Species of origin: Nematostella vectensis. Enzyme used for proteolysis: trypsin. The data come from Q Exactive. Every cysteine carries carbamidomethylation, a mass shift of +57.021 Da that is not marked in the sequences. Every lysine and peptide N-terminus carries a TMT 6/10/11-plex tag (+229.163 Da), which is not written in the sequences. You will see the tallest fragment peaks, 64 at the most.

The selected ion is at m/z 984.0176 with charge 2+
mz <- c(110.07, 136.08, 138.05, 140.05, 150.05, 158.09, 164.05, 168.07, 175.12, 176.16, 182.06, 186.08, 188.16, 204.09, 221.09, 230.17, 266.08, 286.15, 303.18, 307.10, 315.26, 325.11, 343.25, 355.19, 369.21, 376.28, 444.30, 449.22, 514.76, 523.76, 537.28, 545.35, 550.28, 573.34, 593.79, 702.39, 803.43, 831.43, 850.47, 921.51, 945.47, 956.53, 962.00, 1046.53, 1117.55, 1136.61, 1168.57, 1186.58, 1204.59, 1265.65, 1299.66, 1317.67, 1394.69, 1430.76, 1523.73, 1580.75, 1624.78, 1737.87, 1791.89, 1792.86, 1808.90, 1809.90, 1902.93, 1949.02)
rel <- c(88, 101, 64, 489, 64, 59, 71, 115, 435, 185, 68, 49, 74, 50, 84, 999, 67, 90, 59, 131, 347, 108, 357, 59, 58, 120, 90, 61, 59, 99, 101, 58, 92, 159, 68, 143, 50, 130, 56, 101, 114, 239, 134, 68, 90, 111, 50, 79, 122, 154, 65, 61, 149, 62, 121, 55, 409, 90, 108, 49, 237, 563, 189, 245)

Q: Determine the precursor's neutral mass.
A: Mass (neutral) 1966.021 Da, computed as (m/z − 1.00728) × 2.

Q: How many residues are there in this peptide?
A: Length: 15 residues.

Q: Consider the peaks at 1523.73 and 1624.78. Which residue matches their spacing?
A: The residue mass of threonine (T) is 101.05, which matches the gap of 101.05.

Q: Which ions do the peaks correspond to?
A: 175.12 [y1 +R], 303.18 [y2 +Q], 537.28 [y4 +AY], 850.47 [y7 +SLL], 921.51 [y8 +A], 1136.61 [y10 +NT], 1265.65 [y11 +E], 1394.69 [y12 +E], 1523.73 [y13 +E], 1624.78 [y14 +T], 343.25 [b1 +I], 444.30 [b2 +T], 573.34 [b3 +E], 702.39 [b4 +E], 831.43 [b5 +E], 945.47 [b6 +N], 1046.53 [b7 +T], 1117.55 [b8 +A], 1204.59 [b9 +S], 1317.67 [b10 +L], 1430.76 [b11 +L], 158.09 [y1-17], 286.15 [y2-17], 449.22 [y3-17], 1186.58 [b9-18], 1299.66 [b10-18], 315.26 [a1], 545.35 [a3], 803.43 [a5], 136.08 [Imm-Y], 230.17 [whole tag]

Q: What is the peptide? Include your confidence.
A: ITEEENTASLLAYQR (confident, 99%)

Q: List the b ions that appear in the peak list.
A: b1, b2, b3, b4, b5, b6, b7, b8, b9, b10 and b11.

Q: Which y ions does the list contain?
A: y1, y2, y4, y7, y8, y10, y11, y12, y13 and y14.